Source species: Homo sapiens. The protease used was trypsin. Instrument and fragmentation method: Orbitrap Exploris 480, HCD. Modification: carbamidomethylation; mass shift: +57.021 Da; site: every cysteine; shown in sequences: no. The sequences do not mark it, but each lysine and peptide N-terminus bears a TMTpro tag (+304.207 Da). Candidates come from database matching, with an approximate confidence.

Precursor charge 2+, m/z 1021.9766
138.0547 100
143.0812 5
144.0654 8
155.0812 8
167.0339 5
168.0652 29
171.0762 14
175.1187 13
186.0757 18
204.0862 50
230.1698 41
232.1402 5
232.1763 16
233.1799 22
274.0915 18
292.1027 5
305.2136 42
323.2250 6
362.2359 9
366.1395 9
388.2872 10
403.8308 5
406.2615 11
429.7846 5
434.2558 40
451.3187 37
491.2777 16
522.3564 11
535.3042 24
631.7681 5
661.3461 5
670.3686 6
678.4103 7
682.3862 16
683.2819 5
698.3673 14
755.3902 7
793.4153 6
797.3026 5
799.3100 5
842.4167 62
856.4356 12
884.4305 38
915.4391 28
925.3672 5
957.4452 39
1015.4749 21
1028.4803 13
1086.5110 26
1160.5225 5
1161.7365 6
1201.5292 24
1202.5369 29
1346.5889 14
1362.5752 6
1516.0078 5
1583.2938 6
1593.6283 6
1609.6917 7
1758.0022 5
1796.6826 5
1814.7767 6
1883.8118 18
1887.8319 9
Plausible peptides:
1. ETYGEMADCCAK (high, 99%)
Formula: C72[13C]14H137N17[15N]4O29S3; Calculated mass: 2041.9404 Da; Error: -0.9 ppm; Intensity explained: 45%; Protein: Albumin (ALB, P02768); Position in protein: 106-117; Organism: Homo sapiens; Neutral mass: 2041.939 Da
Peak identities:
305.21  intact tag
406.26  a1
434.26  b1
451.32  y1
522.36  y2
535.30  b2
670.37  a3
682.39  y3
698.37  b3
755.39  b4
842.42  y4
856.44  a5
884.43  b5
957.45  y5
1015.47  b6
1028.48  y6
1086.51  b7
1201.53  b8
1202.54  b8 M+1
1609.69  y11